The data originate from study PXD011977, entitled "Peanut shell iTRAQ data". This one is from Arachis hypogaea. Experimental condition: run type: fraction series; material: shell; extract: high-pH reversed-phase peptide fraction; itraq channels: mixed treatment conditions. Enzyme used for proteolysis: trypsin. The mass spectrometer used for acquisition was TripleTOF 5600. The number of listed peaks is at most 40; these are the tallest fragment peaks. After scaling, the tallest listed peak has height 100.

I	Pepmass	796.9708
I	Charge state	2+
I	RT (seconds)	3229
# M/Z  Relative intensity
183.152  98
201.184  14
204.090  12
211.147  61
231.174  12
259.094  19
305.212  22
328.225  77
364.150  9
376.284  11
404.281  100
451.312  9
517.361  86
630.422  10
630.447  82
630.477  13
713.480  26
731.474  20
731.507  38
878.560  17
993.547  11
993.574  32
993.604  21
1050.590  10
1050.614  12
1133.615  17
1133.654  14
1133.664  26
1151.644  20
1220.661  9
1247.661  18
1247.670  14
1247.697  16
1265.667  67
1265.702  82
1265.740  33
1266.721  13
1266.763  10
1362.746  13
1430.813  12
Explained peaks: 231.174 [y2+ +IV] | 328.225 [y3+ +P] | 404.281 [b1+ +(+304.21)-V] | 517.361 [b2+ +L] | 630.447 [b3+ +L] | 731.507 [b4+ +T] | 878.560 [b5+ +F] | 993.604 [b6+ +D] | 1050.614 [b7+ +G] | 1151.644 [b8+ +T] | 1265.702 [b9+ +N] | 1362.746 [b10+ +P] | 713.480 [b4-H2O+] | 1133.654 [b8-H2O+] | 1247.697 [b9-H2O+] | 376.284 [a1+] | 364.150 [internal TFD] | 305.212 [cleaved tag]
Candidate: (+304.21)-VLLTFDGTNPIV
Estimated confidence: firm, 99%
Runners-up: none in contention
Chemical formula: C67[13C]7H121N16[15N]O21
Matched intensity: 56%
Cleavages seen: 10 of 11
From protein: N-carbamoylputrescine amidase (Ahy_A02g006950, A0A445EBD9)
Residues: 466-477
Taxon: Arachis hypogaea
Neutral mass: 1591.927 Da